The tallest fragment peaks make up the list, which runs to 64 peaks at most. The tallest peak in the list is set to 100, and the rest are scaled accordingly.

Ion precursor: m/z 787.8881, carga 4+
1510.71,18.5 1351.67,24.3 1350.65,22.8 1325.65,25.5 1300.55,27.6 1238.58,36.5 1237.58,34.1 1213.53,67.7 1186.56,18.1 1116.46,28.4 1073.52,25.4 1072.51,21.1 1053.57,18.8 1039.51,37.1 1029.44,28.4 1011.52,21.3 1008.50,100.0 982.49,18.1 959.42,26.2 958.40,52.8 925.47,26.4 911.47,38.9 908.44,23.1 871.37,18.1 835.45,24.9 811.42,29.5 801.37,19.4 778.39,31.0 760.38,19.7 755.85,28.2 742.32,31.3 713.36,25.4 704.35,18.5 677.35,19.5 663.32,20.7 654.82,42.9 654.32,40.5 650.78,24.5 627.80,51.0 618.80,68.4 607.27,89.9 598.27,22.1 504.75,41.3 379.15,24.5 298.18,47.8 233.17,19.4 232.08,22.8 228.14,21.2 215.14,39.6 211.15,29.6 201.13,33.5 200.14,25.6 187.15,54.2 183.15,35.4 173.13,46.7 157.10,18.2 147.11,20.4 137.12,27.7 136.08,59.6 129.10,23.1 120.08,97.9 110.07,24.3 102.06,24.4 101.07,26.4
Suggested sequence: RPEFFTFGGNTAVLTPLSPSASENC(cam)SAYK
Probability correct: 99%
PTMs: carbamidomethylation on C25
Elemental formula: C140H210N36O45S
Monoisotopic mass: 3147.4972 Da
Backbone bonds with an ion: 16 of 28
Protein's organism: Homo sapiens
Measured neutral mass: 3147.523 Da
Peak labels:
102.06 → immonium E
120.08 → immonium F
129.10 → y1-H2O
136.08 → immonium Y
147.11 → y1
173.13 → internal-LS-CO
183.15 → internal-PL-CO
187.15 → internal-LT-CO
201.13 → internal-LS
211.15 → internal-PL
215.14 → internal-LT
298.18 → internal-PLS
607.27 → y11²⁺
618.80 → b11-H2O²⁺
627.80 → b11²⁺
650.78 → y12²⁺
654.32 → b12-H2O²⁺
654.82 → b12-NH3²⁺
663.32 → b12²⁺
677.35 → b5
704.35 → b13-NH3²⁺
742.32 → y6
755.85 → y14²⁺
760.38 → b6-H2O
778.39 → b6
811.42 → b15-NH3²⁺
871.37 → y7
908.44 → b7-NH3
925.47 → b7
958.40 → y8
982.49 → b8
1011.52 → a9
1029.44 → y9
1039.51 → b9
1116.46 → y10
1213.53 → y11
1237.58 → b11-NH3
1238.58 → b11-NH3 iso1
1300.55 → y12
1325.65 → b12
1510.71 → y14

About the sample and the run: The sample analysed here came from Homo sapiens. The sample: extract: whole proteome; method: triplex SILAC (light/medium/heavy), basic reversed-phase fractionation, Q Exactive; silac mix: light lenalidomide 1 uM, medium lenalidomide 10 uM, heavy DMSO; fraction: 01. The enzyme used for digestion was trypsin. The data were collected using HCD fragmentation.